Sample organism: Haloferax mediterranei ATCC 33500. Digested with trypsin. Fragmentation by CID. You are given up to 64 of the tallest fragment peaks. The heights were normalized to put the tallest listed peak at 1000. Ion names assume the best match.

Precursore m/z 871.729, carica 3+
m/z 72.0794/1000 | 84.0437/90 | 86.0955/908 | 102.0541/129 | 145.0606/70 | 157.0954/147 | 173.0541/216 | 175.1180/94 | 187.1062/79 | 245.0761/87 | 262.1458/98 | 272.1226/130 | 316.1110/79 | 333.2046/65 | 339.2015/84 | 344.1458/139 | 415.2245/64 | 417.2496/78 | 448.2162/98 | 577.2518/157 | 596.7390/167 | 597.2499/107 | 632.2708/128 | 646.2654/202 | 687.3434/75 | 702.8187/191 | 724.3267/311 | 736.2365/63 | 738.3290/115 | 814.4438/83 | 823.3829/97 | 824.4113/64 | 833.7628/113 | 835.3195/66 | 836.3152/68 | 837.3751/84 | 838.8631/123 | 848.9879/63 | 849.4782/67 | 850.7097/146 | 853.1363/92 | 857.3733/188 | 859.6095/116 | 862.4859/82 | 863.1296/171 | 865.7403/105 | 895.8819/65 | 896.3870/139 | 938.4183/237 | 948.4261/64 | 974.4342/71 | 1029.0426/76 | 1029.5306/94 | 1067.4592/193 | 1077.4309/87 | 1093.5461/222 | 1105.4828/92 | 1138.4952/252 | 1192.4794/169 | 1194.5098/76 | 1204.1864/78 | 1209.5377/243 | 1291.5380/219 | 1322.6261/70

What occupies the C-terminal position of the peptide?
Arginine (R)

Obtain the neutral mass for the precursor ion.
2612.165 Da, from (m/z − 1.00728) × 3.

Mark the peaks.
- 175.1180: y1
- 262.1458: y2
- 448.2162: y4
- 577.2518: y5
- 724.3267: y6
- 823.3829: y7
- 938.4183: y8
- 1067.4592: y9
- 1138.4952: y10
- 1209.5377: y11
- 1322.6261: y12
- 835.3195: b7
- 1077.4309: b9
- 1192.4794: b10
- 596.7390: b10²⁺
- 1291.5380: b11
- 646.2654: b11²⁺
- 702.8187: b12²⁺
- 738.3290: b13²⁺
- 895.8819: b16²⁺
- 145.0606: internal DG-CO
- 173.0541: internal DG
- 245.0761: internal DE
- 272.1226: internal AAE
- 316.1110: internal AED
- 344.1458: internal EDV
- 72.0794: immonium V
- 84.0437: immonium E-H2O
- 86.0955: immonium L/I
- 102.0541: immonium E
- 836.3152: b7 iso1

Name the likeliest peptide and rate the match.
RDEFDGDLEDVIAAEDVFEDASR (prob. 0.99)

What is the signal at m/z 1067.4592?
m/z 1067.4592 is assigned as y9, that is, the last 9 residues (EDVFEDASR), charge 1+.

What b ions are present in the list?
b7, b9, b10, b11, b12, b13 and b16.

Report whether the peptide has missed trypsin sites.
The chain stayed uncut after R1, which makes 1.